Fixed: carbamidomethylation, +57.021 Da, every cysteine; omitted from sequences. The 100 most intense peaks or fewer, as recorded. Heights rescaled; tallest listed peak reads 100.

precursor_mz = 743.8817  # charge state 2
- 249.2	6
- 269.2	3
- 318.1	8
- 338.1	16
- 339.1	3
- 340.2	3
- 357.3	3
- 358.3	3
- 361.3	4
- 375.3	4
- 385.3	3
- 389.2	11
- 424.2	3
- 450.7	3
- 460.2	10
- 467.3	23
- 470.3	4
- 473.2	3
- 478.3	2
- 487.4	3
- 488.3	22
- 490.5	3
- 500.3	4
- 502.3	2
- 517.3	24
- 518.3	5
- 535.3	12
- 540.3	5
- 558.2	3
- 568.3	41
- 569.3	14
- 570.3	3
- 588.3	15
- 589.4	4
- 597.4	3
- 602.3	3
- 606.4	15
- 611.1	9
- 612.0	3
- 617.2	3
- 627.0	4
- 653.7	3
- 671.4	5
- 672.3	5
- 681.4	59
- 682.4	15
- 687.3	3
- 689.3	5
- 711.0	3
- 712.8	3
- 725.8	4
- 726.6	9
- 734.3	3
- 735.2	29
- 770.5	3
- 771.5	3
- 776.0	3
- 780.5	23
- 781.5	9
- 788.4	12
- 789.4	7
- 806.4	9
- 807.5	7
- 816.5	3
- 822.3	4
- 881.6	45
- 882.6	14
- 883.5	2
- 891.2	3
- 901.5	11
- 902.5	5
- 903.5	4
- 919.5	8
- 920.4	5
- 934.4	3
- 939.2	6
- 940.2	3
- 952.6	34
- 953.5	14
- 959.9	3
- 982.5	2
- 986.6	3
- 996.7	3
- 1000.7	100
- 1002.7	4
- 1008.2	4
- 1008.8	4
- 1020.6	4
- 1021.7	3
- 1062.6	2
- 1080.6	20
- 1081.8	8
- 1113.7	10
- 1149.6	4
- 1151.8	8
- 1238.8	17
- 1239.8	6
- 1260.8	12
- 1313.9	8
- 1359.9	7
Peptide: FTSAQATVLTEYR [very strong]
Modified residues: none
Molecular formula: C66H103N17O22
Error: +1.7 ppm
Matched intensity: 60%
Backbone bonds with an ion: 10 of 12
Source protein: Large ribosomal subunit protein uL10 (rplJ, U1GA33)
Residues: 17-29
Protein's organism: Cutibacterium granulosum
Neutral mass: 1485.749 Da
Order not fixed by the main ion series: F1-T2, Y12-R13
Annotated peaks:
* 249.2 = b2
* 318.1 = b3-H2O
* 338.1 = y2
* 389.2 = b4-H2O
* 467.3 = y3
* 517.3 = b5-H2O
* 535.3 = b5
* 568.3 = y4
* 569.3 = y4 iso1
* 588.3 = b6-H2O
* 606.4 = b6
* 611.1 = y11-H2O^2
* 681.4 = y5
* 682.4 = y5 iso1
* 689.3 = b7-H2O
* 735.2 = precursor-H2O^2
* 780.5 = y6
* 781.5 = y6 iso1
* 788.4 = b8-H2O
* 806.4 = b8
* 881.6 = y7
* 882.6 = y7 iso1
* 901.5 = b9-H2O
* 919.5 = b9
* 920.4 = b9 iso1
* 952.6 = y8
* 953.5 = y8 iso1
* 1020.6 = b10
* 1021.7 = b10 iso1
* 1062.6 = y9-H2O
* 1080.6 = y9
* 1081.8 = y9 iso1
* 1149.6 = b11
* 1151.8 = y10
* 1238.8 = y11
* 1239.8 = y11 iso1

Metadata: The sample is from Cutibacterium granulosum DSM 20700. The peptides result from digestion with trypsin. Data were collected with CID fragmentation on Orbitrap Fusion Lumos. MS2 resolution: low (0.5 m/z tolerance).